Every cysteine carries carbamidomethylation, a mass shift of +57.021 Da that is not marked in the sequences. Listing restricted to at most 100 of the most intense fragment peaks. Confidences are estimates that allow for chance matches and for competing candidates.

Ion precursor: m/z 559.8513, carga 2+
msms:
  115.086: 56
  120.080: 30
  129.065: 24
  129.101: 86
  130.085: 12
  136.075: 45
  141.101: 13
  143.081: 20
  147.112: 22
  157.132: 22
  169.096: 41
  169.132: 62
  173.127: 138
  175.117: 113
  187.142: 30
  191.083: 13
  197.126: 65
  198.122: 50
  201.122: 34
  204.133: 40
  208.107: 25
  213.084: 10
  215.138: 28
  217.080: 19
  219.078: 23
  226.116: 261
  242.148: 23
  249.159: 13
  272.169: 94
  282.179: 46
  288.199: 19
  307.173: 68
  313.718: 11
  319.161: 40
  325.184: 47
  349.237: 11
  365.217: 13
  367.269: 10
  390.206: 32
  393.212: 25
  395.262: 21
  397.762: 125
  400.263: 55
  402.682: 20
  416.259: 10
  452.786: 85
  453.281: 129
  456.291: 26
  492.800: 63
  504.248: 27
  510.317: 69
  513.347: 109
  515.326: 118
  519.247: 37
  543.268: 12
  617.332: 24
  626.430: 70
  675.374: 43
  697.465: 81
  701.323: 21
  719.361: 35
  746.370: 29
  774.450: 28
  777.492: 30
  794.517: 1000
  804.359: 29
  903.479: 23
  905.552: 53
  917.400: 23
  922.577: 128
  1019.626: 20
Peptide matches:
* VPQPAILKPR - 99%
PTMs: none
Mass error: -8.1 ppm
Explained intensity: 65%
From protein: DNA-directed RNA polymerase II subunit RPB1 (POLR2A, P24928)
Location: 574-583
Taxon: Homo sapiens
Precursor neutral mass: 1117.688 Da
Annotation:
PA-CO internal	141.10
PA internal	169.10
a2	169.13
y1	175.12
b2	197.13
PQ-CO internal	198.12
PQ internal	226.12
y2	272.17
PAI internal	282.18
b3-H2O	307.17
y5++	313.72
b3	325.18
y6++	349.24
PAIL internal	395.26
y7++	397.76
y3	400.26
y8-NH3++	453.28
y9++	510.32
y4	513.35
y5	626.43
y6	697.47
y7-NH3	777.49
y7	794.52
y8-NH3	905.55
y8	922.58
y9	1019.63

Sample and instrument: Source species: Homo sapiens. Protein digestion was performed with trypsin. MS/MS fragmentation: HCD.